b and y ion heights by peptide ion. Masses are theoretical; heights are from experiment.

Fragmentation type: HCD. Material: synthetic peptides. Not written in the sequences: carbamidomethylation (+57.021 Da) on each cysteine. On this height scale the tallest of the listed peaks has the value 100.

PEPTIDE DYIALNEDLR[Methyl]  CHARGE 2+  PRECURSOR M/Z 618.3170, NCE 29
```
    844.45 ... 100% y7
    279.10 ... 63% b2
    773.42 ... 49% y6
    660.33 ... 42% y5
    392.18 ... 30% b3
    302.22 ... 22% y2
    957.54 ... 22% y8
    463.22 ... 17% b4
    546.29 ... 7% y4
    417.25 ... 5% y3
    479.27 ... 5% y8^2
    189.13 ... 3% y1
    387.21 ... 3% y6^2
    576.30 ... 2% b5
```

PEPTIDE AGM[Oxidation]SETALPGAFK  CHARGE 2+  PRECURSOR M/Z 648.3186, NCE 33
```
    519.29 ... 100% y5
    804.46 ... 23% y8
    147.11 ... 18% y1
    276.10 ... 18% b3
    294.18 ... 18% y2
    632.38 ... 14% y6
    703.41 ... 14% y7
    1020.54 ... 11% y10
    422.24 ... 7% y4
    933.50 ... 6% y9
    363.13 ... 5% b4
    365.22 ... 4% y3
    129.07 ... 3% b2
    492.18 ... 3% b5
    664.26 ... 3% b7
    593.22 ... 2% b6
```

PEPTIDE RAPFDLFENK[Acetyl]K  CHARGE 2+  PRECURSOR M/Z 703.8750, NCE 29
```
    587.29 ... 100% b5
    976.49 ... 76% b8
    630.82 ... 56% b10^2
    317.22 ... 54% y2
    820.46 ... 54% y6
    1090.53 ... 52% b9
    1260.64 ... 49% b10
    847.45 ... 42% b7
    431.26 ... 39% y3
    700.38 ... 38% b6
    147.11 ... 34% y1
    228.15 ... 20% b2
    707.37 ... 19% y5
    1179.60 ... 19% y9
    560.30 ... 18% y4
    472.27 ... 11% b4
    1250.64 ... 10% y10
    935.48 ... 7% y7
    590.31 ... 5% y9^2
    424.23 ... 2% b7^2
    488.75 ... 2% b8^2
```

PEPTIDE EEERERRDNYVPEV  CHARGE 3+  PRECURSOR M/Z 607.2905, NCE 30
```
    738.84 ... 100% b11^2
    344.18 ... 80% y3
    851.89 ... 41% b13^2
    689.31 ... 22% b10^2
    118.09 ... 18% y1
    550.76 ... 16% b8^2
    829.38 ... 5% b6
    247.13 ... 4% y2
    673.28 ... 3% b5
    443.25 ... 2% y4
    544.24 ... 2% b4
    720.36 ... 2% y6
```

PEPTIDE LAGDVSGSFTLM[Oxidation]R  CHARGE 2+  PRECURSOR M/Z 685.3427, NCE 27
```
    914.44 ... 100% y8
    827.41 ... 43% y7
    357.18 ... 32% b4
    1185.56 ... 29% y11
    185.13 ... 25% b2
    1013.51 ... 22% y9
    456.25 ... 16% b5
    683.35 ... 11% y5
    770.39 ... 11% y6
    536.29 ... 10% y4
    242.15 ... 7% b3
    543.28 ... 6% b6
    628.80 ... 6% y12^2
    1128.54 ... 6% y10
    1256.59 ... 6% y12
    322.15 ... 5% y2
    435.24 ... 5% y3
    175.12 ... 4% y1
    507.26 ... 4% y9^2
    593.28 ... 4% y11^2
    457.72 ... 2% y8^2
    600.30 ... 2% b7
```

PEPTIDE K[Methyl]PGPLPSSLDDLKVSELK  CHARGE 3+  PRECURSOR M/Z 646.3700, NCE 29
```
    260.20 ... 100% y2
    575.34 ... 70% y5
    839.46 ... 61% b16^2
    147.11 ... 54% y1
    408.76 ... 52% y7^2
    1121.58 ... 50% b11
    778.45 ... 46% b8
    703.43 ... 43% y6
    561.30 ... 42% b11^2
    1234.67 ... 41% b12
    731.42 ... 33% b14^2
    476.27 ... 32% y4
    507.33 ... 32% b5
    1046.57 ... 29% y9
    898.00 ... 28% y17^2
    896.00 ... 20% b17^2
    931.55 ... 20% y8
    1006.56 ... 20% b10
    240.17 ... 18% b2
    352.22 ... 18% y6^2
    715.89 ... 16% y13^2
    816.52 ... 16% y7
    849.47 ... 15% y16^2
    691.41 ... 14% b7
    774.94 ... 14% b15^2
    523.79 ... 8% y9^2
    891.53 ... 8% b9
    503.78 ... 6% b10^2
    580.33 ... 5% y10^2
    681.89 ... 5% b13^2
    1159.66 ... 5% y10
```

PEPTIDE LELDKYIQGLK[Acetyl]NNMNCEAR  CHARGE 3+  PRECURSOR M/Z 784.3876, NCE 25
```
    1008.40 ... 100% y8
    1055.01 ... 62% y17^2
    780.31 ... 44% y6
    894.36 ... 44% y7
    649.27 ... 43% y5
    1178.50 ... 41% y9
    243.13 ... 39% b2
    589.76 ... 34% y9^2
    875.49 ... 31% b7
    1173.65 ... 30% b10
    1060.57 ... 29% b9
    1003.55 ... 27% b8
    762.40 ... 23% b6
    1119.54 ... 19% y18^2
    535.23 ... 18% y4
    738.84 ... 17% y12^2
    530.79 ... 16% b9^2
    674.81 ... 16% y11^2
    998.47 ... 16% y16^2
    1348.61 ... 16% y11
    786.43 ... 15% b13^2
    851.95 ... 14% b14^2
    246.16 ... 13% y2
    375.20 ... 10% y3
    672.38 ... 10% b11^2
    940.96 ... 10% y15^2
    175.12 ... 9% y1
    504.70 ... 9% y8^2
    1343.76 ... 9% b11
    471.24 ... 7% b4
    729.40 ... 7% b12^2
    599.34 ... 6% b5
    356.22 ... 3% b3
    587.33 ... 3% b10^2
    646.30 ... 3% y10^2
    795.38 ... 3% y13^2
```

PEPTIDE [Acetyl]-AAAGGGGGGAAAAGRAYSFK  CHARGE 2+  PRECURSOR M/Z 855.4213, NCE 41
```
    185.09 ... 100% b2
    256.13 ... 47% b3
    313.15 ... 27% b4
    1041.55 ... 25% y10
    970.51 ... 22% y9
    147.11 ... 20% y1
    899.47 ... 20% y8
    370.17 ... 14% b5
    381.21 ... 14% y3
    1454.71 ... 14% y17
    294.18 ... 11% y2
    427.19 ... 10% b6
    1169.61 ... 10% y12
    1283.65 ... 10% y14
    828.44 ... 9% y7
    1226.63 ... 9% y13
    1112.58 ... 8% y11
    1397.69 ... 8% y16
    484.22 ... 7% b7
    615.31 ... 7% y5
    1340.67 ... 7% y15
    541.24 ... 6% b8
    544.28 ... 6% y4
    598.26 ... 5% b9
    669.30 ... 3% b10
    1095.53 ... 3% b15
    1166.57 ... 3% b16
    521.28 ... 2% y10^2
```

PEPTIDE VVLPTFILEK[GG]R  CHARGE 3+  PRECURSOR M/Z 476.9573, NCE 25
```
    615.86 ... 100% y9^2
    559.32 ... 79% y8^2
    659.38 ... 77% y4
    546.30 ... 54% y3
    199.14 ... 39% b2
    657.40 ... 31% b6
    772.47 ... 20% y5
    330.20 ... 15% y4^2
    417.26 ... 15% y2
    770.48 ... 10% b7
    919.54 ... 10% y6
    312.23 ... 7% b3
    1020.58 ... 7% y7
    386.74 ... 6% y5^2
    510.33 ... 4% b5
    1117.64 ... 4% y8
    175.12 ... 3% y1
    460.27 ... 3% y6^2
    510.80 ... 3% y7^2
    665.40 ... 3% y10^2
```

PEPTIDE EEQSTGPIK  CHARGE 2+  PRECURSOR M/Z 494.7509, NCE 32
```
    602.35 ... 100% y6
    414.27 ... 65% y4
    147.11 ... 44% y1
    515.32 ... 43% y5
    730.41 ... 38% y7
    357.25 ... 22% y3
    259.09 ... 10% b2
    260.20 ... 5% y2
    859.45 ... 4% y8
    258.16 ... 2% y5^2
    387.15 ... 2% b3
    365.71 ... 1% y7^2
```

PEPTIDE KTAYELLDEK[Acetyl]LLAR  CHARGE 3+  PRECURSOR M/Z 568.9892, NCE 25
```
    472.32 ... 100% y4
    706.38 ... 99% b6
    886.50 ... 83% y7
    359.24 ... 69% y3
    246.16 ... 65% y2
    642.43 ... 50% y5
    593.29 ... 37% b5
    819.46 ... 37% b7
    771.47 ... 33% y6
    934.49 ... 30% b8
    617.32 ... 23% b10^2
    443.75 ... 22% y7^2
    1233.64 ... 21% b10
    175.12 ... 18% y1
    321.72 ... 16% y5^2
    1063.53 ... 15% b9
    999.58 ... 14% y8
    386.24 ... 12% y6^2
    500.30 ... 11% y8^2
    673.86 ... 11% b11^2
    464.25 ... 9% b4
    236.67 ... 7% y4^2
    1346.72 ... 7% b11
    353.69 ... 4% b6^2
    467.75 ... 4% b8^2
    556.84 ... 4% y9^2
    297.15 ... 2% b5^2
    301.19 ... 2% b3
    410.23 ... 2% b7^2
    230.15 ... 1% b2
    730.41 ... 1% b12^2
```